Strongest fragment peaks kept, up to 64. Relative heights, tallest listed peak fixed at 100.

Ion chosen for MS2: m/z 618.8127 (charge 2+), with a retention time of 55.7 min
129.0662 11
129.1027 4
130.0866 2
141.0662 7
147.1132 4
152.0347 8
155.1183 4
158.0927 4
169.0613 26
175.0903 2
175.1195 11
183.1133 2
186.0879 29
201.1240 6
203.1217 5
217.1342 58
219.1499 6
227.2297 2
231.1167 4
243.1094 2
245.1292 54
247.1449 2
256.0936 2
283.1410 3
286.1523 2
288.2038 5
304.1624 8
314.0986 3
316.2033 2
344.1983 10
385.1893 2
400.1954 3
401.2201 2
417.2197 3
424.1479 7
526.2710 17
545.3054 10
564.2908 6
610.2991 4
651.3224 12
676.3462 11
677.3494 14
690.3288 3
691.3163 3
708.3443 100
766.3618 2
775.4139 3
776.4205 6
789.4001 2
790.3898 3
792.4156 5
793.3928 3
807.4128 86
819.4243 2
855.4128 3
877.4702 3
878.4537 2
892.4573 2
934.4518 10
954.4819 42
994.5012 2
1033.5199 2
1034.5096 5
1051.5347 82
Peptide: GQPFVGSFNQR 99%
Modified residues: none
Formula: C55H81N17O16
Theoretical neutral mass: 1235.6047 Da
Precursor error: +5.0 ppm
Explained intensity: 79%
Bond coverage: 9 of 10
Organism: Danio rerio
Measured neutral mass: 1235.611 Da
Residues whose order the peaks leave open: G1-Q2
Peak assignments: a2 158.09 | b2-NH3 169.06 | y1 175.12 | b2 186.09 | internal PF-CO 217.13 | internal FV-CO 219.15 | internal NQ 243.11 | internal PF 245.13 | internal FV 247.14 | b3 283.14 | y2-NH3 286.15 | internal PFV 344.20 | y3-NH3 400.20 | internal PFVG 401.22 | y3 417.22 | y9 2+ 526.27 | y4 564.29 | parent-NH3 2+ 610.30 | y5 651.32 | y6-H2O 690.33 | y6-NH3 691.32 | y6 708.34 | y7-H2O 789.40 | y7-NH3 790.39 | y7 807.41 | b9 934.45 | y8 954.48 | y9-H2O 1033.52 | y9-NH3 1034.51 | y9 1051.53

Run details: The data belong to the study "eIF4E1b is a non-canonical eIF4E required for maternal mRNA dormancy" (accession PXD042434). The sample originates from Danio rerio. The study asks how the germline-specific cap-binding protein eIF4E1b stores and represses maternal mRNAs in zebrafish. Interaction partners were identified by anti-GFP immunoprecipitation with mass spectrometry from oocytes and embryos expressing GFP-tagged eIF4E1b or eIF4E1c, with wild-type lysates as bead controls. TMT proteomics of embryo stages and proteomics of mutant gonads were also performed. Proteolytic enzyme: trypsin. The experiment used HCD for fragmentation.